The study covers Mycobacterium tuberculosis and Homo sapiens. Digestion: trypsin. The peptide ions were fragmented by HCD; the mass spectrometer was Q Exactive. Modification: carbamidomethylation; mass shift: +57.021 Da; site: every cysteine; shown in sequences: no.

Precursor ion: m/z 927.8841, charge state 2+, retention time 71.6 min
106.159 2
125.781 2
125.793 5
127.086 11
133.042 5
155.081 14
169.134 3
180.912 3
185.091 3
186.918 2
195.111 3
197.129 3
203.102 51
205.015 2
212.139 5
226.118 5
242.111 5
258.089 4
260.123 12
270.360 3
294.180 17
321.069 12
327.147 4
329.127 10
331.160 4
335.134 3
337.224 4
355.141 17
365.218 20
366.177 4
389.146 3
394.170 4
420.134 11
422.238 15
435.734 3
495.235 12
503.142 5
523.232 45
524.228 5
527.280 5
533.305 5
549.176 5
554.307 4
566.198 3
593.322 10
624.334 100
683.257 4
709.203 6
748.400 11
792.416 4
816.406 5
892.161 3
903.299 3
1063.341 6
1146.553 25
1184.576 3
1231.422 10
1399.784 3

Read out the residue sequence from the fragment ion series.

The neutral mass is 1853.754 Da for the 2+ precursor at m/z 927.8841.

y fragments, read from the C-terminus, starting with one water and one proton (19.018):
y2 203.102: +184.084 = a gap that fits P + S (order open)
y3 260.123: +57.021 = G
y4 331.160: +71.037 = A
y6 527.280: +196.120 = a gap that fits P + V (order open)
y7 624.334: +97.054 = P
y9 792.416: +168.082 = a gap that fits A + P (order open)
y ion 1146.553: +354.137 = an open gap
MH+ minus the last y ion: 708.21 = an open gap

From a start of one proton (1.007), the b ions read from the N-terminal end:
b2 321.069: +320.062 = a gap consistent with C(+57.02) + C(+57.02)
b3 420.134: +99.065 = V
b4 549.176: +129.042 = E
b5 709.203: +160.027 = C(+57.02)
b7 903.299: +194.096 = a gap that fits G + H, or P + P (order open)
b8 1063.341: +160.042 = C(+57.02)
b10 1231.422: +168.081 = a gap that fits A + P (order open)

Result: (320.062 Da)VEC(194.096 Da)C(168.081 Da)P(196.120 Da)AG(184.084 Da), incomplete where a mass is shown.

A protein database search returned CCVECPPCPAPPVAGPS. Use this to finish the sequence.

320.062 = C[Carbamidomethyl]C[Carbamidomethyl] (calculated 320.061)
194.096 = PP (calculated 194.106)
168.081 = PA (calculated 168.090)
196.120 = PV (calculated 196.121)
184.084 = PS (calculated 184.085)
Total: 1853.757 Da calculated, 1853.754 Da from the precursor.

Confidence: 0.99
Peaks accounted for: y7 (624.334), y2 (203.102), internal-PPCPA (523.232), y12 (1146.553), internal-APPV (365.218), internal-CPP (355.141), internal-PPV (294.180), internal-PPVAG (422.238), internal-GP (155.081), y3 (260.123), b2 (321.069), b3 (420.134), internal-GP-CO (127.086), b10 (1231.422), internal-CPA (329.127), b8 (1063.341), b5 (709.203), internal-PAPPVA (533.305), y3-H2O (242.111), b4 (549.176), y6 (527.280), a1 (133.042), internal-AGP (226.118), internal-CP (258.089), y9 (792.416), y4 (331.160), b7 (903.299), internal-CVE (389.146), y2-H2O (185.091), internal-PV (197.129), internal-PV-CO (169.134), internal-PP (195.111)